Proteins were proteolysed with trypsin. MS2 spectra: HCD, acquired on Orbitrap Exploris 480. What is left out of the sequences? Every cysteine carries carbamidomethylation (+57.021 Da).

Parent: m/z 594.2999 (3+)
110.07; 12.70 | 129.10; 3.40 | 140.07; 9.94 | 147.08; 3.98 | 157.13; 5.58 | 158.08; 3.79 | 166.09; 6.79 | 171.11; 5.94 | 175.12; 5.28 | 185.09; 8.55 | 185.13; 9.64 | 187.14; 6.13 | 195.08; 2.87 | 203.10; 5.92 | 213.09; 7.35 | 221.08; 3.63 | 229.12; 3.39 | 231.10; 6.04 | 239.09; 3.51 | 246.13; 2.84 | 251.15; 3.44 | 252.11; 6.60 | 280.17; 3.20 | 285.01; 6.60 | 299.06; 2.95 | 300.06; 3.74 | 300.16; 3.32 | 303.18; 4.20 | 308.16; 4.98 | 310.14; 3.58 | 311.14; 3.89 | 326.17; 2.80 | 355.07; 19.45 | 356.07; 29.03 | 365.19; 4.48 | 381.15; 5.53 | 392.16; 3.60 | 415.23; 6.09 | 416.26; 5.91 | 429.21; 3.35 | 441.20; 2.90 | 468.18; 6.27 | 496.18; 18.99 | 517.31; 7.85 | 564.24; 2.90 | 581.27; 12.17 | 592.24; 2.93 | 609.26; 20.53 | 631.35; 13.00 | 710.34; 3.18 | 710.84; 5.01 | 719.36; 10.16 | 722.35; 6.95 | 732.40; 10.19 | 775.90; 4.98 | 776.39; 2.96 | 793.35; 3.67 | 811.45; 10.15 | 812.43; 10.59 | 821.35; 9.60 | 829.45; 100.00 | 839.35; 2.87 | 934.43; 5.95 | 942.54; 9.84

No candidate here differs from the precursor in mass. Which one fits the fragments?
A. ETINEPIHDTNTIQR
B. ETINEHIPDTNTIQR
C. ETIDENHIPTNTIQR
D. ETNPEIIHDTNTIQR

Option C. Totals of matched b and y ions: 9 for A, 9 for B, 13 for C and 8 for D.

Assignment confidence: almost certain
Marked peaks: y7 at 829.45 | int(DENH) at 496.18 | y5 at 631.35 | H immonium at 110.07 | y7-NH3 at 812.43 | y6 at 732.40 | y12(2+) at 719.36 | y7-H2O at 811.45 | y8 at 942.54 | b7-H2O at 821.35 | y4 at 517.31 | b2-H2O at 213.09 | int(NH) at 252.11 | y7(2+) at 415.23 | b2 at 231.10 | b8-H2O at 934.43 | a2 at 203.10 | y3 at 416.26 | int(ENH) at 381.15 | y1 at 175.12 | y12-NH3(2+) at 710.84 | y13(2+) at 775.90 | int(NHI) at 365.19 | y2 at 303.18 | int(HI) at 251.15 | int(ID) at 229.12 | b4-H2O at 441.20 | b7 at 839.35 | b3-H2O at 326.17